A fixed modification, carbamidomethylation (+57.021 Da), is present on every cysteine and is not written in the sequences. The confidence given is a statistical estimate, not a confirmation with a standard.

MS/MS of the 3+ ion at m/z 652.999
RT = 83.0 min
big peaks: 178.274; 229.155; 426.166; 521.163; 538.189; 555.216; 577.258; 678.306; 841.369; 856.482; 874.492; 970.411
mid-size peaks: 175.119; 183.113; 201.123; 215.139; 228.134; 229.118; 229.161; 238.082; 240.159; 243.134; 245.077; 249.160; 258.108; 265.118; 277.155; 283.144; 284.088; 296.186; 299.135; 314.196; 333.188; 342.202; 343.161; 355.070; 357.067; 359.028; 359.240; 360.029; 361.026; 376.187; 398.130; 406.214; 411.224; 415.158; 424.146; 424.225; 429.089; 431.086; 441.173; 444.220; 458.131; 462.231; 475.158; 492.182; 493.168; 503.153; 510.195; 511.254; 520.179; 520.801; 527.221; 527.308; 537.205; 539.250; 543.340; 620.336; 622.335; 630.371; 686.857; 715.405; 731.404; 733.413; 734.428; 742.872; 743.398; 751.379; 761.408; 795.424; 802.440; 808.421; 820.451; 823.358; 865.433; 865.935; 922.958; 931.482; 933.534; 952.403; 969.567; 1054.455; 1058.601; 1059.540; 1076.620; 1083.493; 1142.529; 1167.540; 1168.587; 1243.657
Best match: LNDLEEALQQ[+0.9840]AKEDLAR (prob. 85%)
Chemical formula: C82H137N23O32; Calculated monoisotopic mass: 1955.9800 Da; Backbone bonds with an ion: 11 of 16; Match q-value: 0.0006; Protein match: Keratin, type II cytoskeletal 2 epidermal (KRT2, P35908); Position in protein: 442-458; Neutral mass: 1955.975 Da
Explained peaks:
175.119 y1
228.134 b2
343.161 b3
359.240 y3
622.335 y11++
686.857 y12++
731.404 y6
751.379 y13++
802.440 y7
865.433 y15++
865.935 y15++ iso1
931.482 y8
1059.540 y9
1243.657 y11

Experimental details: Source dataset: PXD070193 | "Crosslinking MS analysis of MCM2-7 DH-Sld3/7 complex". organism=Saccharomyces cerevisiae. Recorded for this sample: run type: fraction series; material: purified MCM2-7 double hexamer-Sld3/Sld7 protein complex; treatment: BS3 crosslinking; dose: 5 mM BS3; extract: tryptic peptides, size exclusion enriched crosslinked peptides; fraction: SEC fraction 9. Protein digestion was performed with trypsin. The mass spectrometer was Orbitrap Fusion Lumos.